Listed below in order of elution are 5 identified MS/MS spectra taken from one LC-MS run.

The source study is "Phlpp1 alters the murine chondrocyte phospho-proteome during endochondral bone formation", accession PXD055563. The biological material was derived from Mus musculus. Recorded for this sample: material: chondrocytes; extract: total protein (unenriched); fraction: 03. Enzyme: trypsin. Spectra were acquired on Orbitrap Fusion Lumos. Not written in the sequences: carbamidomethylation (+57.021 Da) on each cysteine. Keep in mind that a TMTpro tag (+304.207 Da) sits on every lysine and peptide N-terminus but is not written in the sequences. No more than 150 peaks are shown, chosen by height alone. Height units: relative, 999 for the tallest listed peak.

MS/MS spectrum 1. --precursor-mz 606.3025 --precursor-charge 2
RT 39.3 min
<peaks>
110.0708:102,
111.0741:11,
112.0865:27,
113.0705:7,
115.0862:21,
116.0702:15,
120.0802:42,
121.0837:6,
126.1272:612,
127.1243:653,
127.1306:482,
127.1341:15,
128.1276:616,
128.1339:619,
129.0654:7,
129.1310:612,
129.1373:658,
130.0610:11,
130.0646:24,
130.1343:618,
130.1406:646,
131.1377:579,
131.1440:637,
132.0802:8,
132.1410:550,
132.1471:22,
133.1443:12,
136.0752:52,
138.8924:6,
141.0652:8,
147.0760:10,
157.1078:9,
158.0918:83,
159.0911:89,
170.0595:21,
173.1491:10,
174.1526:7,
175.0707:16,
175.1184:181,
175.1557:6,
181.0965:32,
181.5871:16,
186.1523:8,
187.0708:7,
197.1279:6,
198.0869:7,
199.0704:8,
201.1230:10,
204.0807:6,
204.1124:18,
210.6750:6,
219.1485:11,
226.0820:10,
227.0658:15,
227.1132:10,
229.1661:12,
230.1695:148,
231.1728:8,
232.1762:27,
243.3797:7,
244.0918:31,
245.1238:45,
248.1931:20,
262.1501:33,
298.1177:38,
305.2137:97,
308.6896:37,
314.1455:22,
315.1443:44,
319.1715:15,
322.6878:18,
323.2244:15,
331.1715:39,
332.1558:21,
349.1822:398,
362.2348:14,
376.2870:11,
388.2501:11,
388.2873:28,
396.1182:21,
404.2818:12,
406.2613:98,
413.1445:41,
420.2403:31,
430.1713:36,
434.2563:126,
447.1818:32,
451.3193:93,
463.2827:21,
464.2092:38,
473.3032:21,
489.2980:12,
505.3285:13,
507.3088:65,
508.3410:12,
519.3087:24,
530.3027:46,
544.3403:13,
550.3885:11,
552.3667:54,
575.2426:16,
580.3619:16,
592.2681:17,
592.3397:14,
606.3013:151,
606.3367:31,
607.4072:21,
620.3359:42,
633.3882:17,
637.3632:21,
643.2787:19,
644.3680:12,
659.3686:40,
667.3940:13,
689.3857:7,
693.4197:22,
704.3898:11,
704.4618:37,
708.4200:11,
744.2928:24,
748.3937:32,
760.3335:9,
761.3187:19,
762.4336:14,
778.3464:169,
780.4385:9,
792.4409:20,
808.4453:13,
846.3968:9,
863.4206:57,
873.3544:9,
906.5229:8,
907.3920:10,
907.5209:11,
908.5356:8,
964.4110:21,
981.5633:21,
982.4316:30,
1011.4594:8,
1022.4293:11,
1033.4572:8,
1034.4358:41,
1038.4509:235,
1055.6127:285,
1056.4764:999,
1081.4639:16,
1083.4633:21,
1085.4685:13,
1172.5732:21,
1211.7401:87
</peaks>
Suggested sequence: EWQDSSR
Confidence in the match: 99%
Theoretical neutral mass: 1210.5903 Da
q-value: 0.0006
Fragment assignments:
mz,ion
112.0865,R-NH3 immonium
126.1272,tag reporter
127.1243,tag reporter
127.1306,tag reporter
127.1341,tag reporter
128.1276,tag reporter
128.1339,tag reporter
129.1310,tag reporter
129.1373,tag reporter
130.1343,tag reporter
130.1406,tag reporter
131.1377,tag reporter
131.1440,tag reporter
132.1410,tag reporter
132.1471,tag reporter
133.1443,tag reporter
157.1078,y1-H2O
158.0918,y1-NH3
159.0911,W immonium
175.1184,y1
245.1238,y2-NH3
262.1501,y2
305.2137,cleaved tag
331.1715,y3-H2O
332.1558,y3-NH3
349.1822,y3
406.2613,a1
430.1713,WQD internal
434.2563,b1
447.1818,y4-NH3
464.2092,y4
575.2426,y5-NH3
592.2681,y5
592.3397,a2
606.3013,parent++
620.3359,b2
748.3937,b3
760.3335,y6-H2O
761.3187,y6-NH3
778.3464,y6
846.3968,b4-NH3
863.4206,b4

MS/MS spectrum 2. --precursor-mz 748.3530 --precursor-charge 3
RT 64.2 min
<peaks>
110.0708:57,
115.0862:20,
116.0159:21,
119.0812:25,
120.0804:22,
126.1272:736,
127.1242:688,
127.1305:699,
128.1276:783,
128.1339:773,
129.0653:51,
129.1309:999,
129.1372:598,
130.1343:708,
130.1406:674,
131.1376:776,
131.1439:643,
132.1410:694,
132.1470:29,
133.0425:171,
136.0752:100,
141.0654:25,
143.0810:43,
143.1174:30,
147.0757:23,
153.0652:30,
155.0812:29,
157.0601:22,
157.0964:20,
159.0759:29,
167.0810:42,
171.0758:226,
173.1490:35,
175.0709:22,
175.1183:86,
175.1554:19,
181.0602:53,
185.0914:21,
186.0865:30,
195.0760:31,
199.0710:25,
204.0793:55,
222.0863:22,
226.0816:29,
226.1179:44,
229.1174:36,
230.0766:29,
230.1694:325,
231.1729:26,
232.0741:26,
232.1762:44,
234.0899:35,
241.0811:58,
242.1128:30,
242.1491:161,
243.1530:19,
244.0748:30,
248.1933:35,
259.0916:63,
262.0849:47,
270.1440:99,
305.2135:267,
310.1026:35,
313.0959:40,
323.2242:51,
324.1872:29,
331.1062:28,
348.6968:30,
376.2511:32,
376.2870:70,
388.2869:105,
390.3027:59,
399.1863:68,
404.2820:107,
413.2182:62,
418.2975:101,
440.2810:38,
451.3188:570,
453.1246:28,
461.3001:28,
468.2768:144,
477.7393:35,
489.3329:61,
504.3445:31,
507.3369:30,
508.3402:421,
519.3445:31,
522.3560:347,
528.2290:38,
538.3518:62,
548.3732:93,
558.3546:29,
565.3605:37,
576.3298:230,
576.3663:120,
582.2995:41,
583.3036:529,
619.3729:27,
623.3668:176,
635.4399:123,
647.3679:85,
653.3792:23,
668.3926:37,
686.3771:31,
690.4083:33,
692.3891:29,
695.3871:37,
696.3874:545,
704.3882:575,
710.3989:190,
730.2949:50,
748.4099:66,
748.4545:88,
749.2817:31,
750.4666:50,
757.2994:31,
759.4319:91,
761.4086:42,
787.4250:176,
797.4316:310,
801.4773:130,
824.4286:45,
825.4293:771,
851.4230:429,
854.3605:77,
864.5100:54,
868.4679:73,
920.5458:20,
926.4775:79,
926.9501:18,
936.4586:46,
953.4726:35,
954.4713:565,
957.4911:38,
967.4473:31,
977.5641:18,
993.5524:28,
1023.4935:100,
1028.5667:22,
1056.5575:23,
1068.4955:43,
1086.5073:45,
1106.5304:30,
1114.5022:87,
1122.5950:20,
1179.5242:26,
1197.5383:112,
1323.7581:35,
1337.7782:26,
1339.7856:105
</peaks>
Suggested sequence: YDLEECTCASSDGK
Confidence in the match: 99%
Theoretical neutral mass: 2242.0379 Da
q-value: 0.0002
Fragment assignments:
mz,ion
126.1272,tag reporter
127.1242,tag reporter
127.1305,tag reporter
128.1276,tag reporter
128.1339,tag reporter
129.1309,tag reporter
129.1372,tag reporter
130.1343,tag reporter
130.1406,tag reporter
131.1376,tag reporter
131.1439,tag reporter
132.1410,tag reporter
132.1470,tag reporter
133.0425,C(cam) immonium
136.0752,Y immonium
141.0654,AS-H2O internal
147.0757,SS-CO internal
157.0601,SS-H2O internal
159.0759,AS internal
175.0709,SS internal
204.0793,CA-CO internal
229.1174,DL internal
232.0741,CA internal
234.0899,CT-CO internal
241.0811,EE-H2O internal
244.0748,CT-H2O internal
259.0916,EE internal
262.0849,CT internal
305.2135,cleaved tag
440.2810,a1
451.3188,y1
468.2768,b1
508.3402,y2
583.3036,b2
623.3668,y3
668.3926,a3
692.3891,y4-H2O
696.3874,b3
710.3989,y4
797.4316,y5
825.4293,b4
868.4679,y6
926.4775,a5
936.4586,b5-H2O
954.4713,b5
1086.5073,a6
1114.5022,b6
1197.5383,b7-H2O
Likely also present: LTGNLQNK (2+), giving b2 519.3445, y2 565.3605, b3 576.3663, b4 690.4083, y5 920.5458, y6 977.5641

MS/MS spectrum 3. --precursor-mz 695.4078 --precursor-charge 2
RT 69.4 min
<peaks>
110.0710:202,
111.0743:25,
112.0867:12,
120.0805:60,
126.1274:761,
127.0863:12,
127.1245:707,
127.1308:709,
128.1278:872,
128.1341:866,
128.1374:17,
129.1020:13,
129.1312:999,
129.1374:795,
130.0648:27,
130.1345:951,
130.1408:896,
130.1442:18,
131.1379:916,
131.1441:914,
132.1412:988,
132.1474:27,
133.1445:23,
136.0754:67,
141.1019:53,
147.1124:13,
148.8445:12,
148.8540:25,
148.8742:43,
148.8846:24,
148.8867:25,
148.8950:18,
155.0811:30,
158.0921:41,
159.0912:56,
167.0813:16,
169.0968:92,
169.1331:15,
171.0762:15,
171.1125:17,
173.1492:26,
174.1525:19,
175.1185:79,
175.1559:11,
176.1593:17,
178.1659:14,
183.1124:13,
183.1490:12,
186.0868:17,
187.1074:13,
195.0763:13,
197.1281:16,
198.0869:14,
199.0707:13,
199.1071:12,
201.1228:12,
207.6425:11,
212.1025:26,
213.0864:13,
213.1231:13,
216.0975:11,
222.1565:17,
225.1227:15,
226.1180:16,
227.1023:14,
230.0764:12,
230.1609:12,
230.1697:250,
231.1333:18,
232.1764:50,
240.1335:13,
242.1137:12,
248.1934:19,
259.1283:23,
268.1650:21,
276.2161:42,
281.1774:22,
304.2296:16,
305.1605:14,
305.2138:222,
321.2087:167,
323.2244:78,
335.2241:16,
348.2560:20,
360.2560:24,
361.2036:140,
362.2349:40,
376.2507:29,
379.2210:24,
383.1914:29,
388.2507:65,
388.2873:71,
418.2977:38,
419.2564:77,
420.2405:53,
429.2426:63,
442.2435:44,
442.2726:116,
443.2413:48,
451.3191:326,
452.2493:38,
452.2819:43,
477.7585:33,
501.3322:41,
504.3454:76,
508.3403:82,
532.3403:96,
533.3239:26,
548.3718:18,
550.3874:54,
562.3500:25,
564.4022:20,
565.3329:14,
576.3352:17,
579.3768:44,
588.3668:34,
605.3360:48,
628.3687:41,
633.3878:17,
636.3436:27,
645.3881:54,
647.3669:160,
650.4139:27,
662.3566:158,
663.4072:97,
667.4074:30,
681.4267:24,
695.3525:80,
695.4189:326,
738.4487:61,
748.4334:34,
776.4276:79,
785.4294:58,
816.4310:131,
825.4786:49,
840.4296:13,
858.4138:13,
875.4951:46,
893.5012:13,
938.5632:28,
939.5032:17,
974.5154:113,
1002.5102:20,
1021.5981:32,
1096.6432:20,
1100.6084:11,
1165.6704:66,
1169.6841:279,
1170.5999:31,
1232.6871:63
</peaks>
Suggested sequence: M(ox)LSGMVK
Confidence in the match: 90%
Theoretical neutral mass: 1388.8017 Da
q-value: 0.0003
Fragment assignments:
mz,ion
126.1274,tag reporter
127.1245,tag reporter
127.1308,tag reporter
128.1278,tag reporter
128.1341,tag reporter
128.1374,tag reporter
129.1312,tag reporter
129.1374,tag reporter
130.1345,tag reporter
130.1408,tag reporter
130.1442,tag reporter
131.1379,tag reporter
131.1441,tag reporter
132.1412,tag reporter
132.1474,tag reporter
133.1445,tag reporter
305.2138,cleaved tag
451.3191,y1
452.2493,b1
501.3322,b2-CH4SO
550.3874,y2
565.3329,b2
588.3668,b3-CH4SO
645.3881,b4-CH4SO
663.4072,parent-CH4SO++
681.4267,y3
738.4487,y4
776.4276,b5-CH4SO
825.4786,y5
840.4296,b5
875.4951,b6-CH4SO
938.5632,y6
939.5032,b6

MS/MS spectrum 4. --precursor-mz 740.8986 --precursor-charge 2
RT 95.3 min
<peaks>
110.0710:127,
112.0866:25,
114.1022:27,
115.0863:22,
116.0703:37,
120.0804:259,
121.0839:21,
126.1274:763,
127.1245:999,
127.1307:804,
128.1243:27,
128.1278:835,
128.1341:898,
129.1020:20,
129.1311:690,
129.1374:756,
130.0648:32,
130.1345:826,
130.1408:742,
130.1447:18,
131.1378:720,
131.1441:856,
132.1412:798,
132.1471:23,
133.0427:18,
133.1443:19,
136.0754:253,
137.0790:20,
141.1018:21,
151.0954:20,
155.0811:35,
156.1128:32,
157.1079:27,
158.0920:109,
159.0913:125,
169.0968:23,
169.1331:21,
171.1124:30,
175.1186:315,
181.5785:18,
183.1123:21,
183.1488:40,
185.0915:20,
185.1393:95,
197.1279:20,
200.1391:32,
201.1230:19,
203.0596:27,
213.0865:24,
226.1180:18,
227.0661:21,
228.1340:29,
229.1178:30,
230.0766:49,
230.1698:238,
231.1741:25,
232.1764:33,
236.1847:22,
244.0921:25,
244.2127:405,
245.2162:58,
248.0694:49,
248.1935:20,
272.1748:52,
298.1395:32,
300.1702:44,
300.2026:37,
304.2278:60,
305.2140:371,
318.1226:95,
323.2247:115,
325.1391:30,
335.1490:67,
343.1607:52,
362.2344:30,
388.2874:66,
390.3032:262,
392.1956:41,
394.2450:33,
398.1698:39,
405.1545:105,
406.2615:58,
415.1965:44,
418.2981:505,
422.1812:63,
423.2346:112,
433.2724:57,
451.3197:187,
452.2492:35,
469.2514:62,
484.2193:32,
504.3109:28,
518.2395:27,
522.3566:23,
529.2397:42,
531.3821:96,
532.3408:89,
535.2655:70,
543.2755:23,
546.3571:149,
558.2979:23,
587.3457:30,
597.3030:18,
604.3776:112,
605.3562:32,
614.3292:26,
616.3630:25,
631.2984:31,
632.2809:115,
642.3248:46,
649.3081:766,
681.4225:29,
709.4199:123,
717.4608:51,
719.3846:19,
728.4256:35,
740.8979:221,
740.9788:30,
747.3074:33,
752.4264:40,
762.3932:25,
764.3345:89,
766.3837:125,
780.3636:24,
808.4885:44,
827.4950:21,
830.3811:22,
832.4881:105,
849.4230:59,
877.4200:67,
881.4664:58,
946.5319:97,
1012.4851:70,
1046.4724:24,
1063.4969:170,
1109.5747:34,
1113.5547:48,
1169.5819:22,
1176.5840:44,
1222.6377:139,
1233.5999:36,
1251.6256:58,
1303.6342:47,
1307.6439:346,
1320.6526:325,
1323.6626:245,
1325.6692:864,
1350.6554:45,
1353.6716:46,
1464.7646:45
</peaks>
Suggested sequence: IWLDNLSCR
Confidence in the match: 99%
Theoretical neutral mass: 1479.7829 Da
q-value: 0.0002
Fragment assignments:
mz,ion
112.0866,R-NH3 immonium
126.1274,tag reporter
127.1245,tag reporter
127.1307,tag reporter
128.1243,tag reporter
128.1278,tag reporter
128.1341,tag reporter
129.1311,tag reporter
129.1374,tag reporter
130.1345,tag reporter
130.1408,tag reporter
130.1447,tag reporter
131.1378,tag reporter
131.1441,tag reporter
132.1412,tag reporter
132.1471,tag reporter
133.0427,C(cam) immonium
133.1443,tag reporter
157.1079,y1-H2O
158.0920,y1-NH3
159.0913,W immonium
175.1186,y1
305.2140,cleaved tag
318.1226,y2-NH3
335.1490,y2
343.1607,LDN internal
390.3032,a1
405.1545,y3-NH3
415.1965,WLD internal
418.2981,b1
422.1812,y3
518.2395,y4-NH3
529.2397,WLDN internal
535.2655,y4
604.3776,b2
631.2984,y5-H2O
632.2809,y5-NH3
649.3081,y5
717.4608,b3
740.8979,parent++
747.3074,y6-NH3
764.3345,y6
832.4881,b4
877.4200,y7
946.5319,b5
1046.4724,y8-NH3
1063.4969,y8

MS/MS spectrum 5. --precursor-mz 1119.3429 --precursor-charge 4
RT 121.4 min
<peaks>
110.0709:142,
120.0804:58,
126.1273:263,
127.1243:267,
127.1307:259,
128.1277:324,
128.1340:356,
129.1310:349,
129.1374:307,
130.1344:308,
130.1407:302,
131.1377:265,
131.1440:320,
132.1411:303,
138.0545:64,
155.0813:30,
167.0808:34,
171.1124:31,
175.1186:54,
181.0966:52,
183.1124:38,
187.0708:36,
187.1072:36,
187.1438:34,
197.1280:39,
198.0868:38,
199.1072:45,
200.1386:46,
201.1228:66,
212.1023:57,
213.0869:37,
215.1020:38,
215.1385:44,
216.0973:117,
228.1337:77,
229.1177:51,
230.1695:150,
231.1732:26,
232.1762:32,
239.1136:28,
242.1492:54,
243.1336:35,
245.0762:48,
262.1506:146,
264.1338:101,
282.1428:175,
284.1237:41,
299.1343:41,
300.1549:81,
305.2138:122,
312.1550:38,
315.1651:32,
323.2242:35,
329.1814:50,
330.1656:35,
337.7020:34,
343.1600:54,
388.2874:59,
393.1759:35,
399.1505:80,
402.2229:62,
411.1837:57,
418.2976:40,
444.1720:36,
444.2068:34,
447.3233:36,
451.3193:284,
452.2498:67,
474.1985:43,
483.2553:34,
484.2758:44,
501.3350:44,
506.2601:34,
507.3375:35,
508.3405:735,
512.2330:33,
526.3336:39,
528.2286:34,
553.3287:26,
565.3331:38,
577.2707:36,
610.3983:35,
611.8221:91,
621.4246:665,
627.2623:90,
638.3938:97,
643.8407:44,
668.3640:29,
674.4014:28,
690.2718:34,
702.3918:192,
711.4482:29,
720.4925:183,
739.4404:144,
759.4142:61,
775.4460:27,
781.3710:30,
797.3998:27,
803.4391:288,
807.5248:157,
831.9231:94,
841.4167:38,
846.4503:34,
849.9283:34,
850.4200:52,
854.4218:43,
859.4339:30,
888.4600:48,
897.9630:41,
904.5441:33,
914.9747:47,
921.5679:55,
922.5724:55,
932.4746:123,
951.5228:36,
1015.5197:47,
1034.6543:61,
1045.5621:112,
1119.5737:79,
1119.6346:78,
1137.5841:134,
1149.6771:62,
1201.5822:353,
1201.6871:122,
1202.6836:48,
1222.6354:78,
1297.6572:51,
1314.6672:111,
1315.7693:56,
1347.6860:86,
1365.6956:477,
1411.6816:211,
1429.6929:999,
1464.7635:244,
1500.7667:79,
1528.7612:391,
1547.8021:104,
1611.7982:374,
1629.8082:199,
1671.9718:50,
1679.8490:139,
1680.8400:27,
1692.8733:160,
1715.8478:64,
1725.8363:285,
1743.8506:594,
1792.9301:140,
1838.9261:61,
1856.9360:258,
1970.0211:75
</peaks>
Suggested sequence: M(ox)IHTPDADLDVTNILQADEPTTLATNTLDLNSVLGK
Confidence in the match: 99%
Theoretical neutral mass: 4473.3446 Da
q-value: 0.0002
Fragment assignments:
mz,ion
110.0709,H immonium
126.1273,tag reporter
127.1243,tag reporter
127.1307,tag reporter
128.1277,tag reporter
128.1340,tag reporter
129.1310,tag reporter
129.1374,tag reporter
130.1344,tag reporter
130.1407,tag reporter
131.1377,tag reporter
131.1440,tag reporter
132.1411,tag reporter
171.1124,LG internal
181.0966,TP-H2O internal
183.1124,VT-H2O internal
187.0708,DA internal
187.1072,SV internal
187.1438,TL-CO internal
197.1280,TL-H2O internal
198.0868,TN-H2O internal
199.1072,TP internal
200.1386,NI-CO internal
201.1228,VT internal
213.0869,PD internal
215.1020,DV internal
215.1385,TL internal
216.0973,TN internal
228.1337,NI internal
229.1177,DL internal
239.1136,HT internal
242.1492,LQ internal
245.0762,DE internal
284.1237,PDA internal
300.1549,ADL internal
305.2138,cleaved tag
312.1550,TLD-H2O internal
315.1651,VTN internal
329.1814,TNI internal
330.1656,TLD internal
343.1600,DLN internal
399.1505,PDAD internal
402.2229,b4++
444.1720,QADE internal
444.2068,NTLD internal
451.3193,y1
452.2498,b1
484.2758,PTTLA internal
501.3350,b2-CH4SO
508.3405,y2
512.2330,PDADL internal
565.3331,b2
621.4246,y3
627.2623,PDADLD internal
638.3938,b3-CH4SO
674.4014,a3
702.3918,b3
720.4925,y4
739.4404,b4-CH4SO
775.4460,a4
803.4391,b4
807.5248,y5
904.5441,y6-NH3
921.5679,y6
922.5724,y6 iso1
951.5228,b6-CH4SO
1015.5197,b6
1034.6543,y7
1137.5841,b8-CH4SO
1149.6771,y8
1201.5822,b8
1314.6672,b9
1365.6956,b10-CH4SO
1411.6816,b10-H2O
1429.6929,b10
1464.7635,b11-CH4SO
1500.7667,a11
1528.7612,b11
1611.7982,b12-H2O
1629.8082,b12
1679.8490,b13-CH4SO
1680.8400,b13-CH4SO iso1
1715.8478,a13
1725.8363,b13-H2O
1743.8506,b13
1792.9301,b14-CH4SO
1838.9261,b14-H2O
1856.9360,b14
1970.0211,b15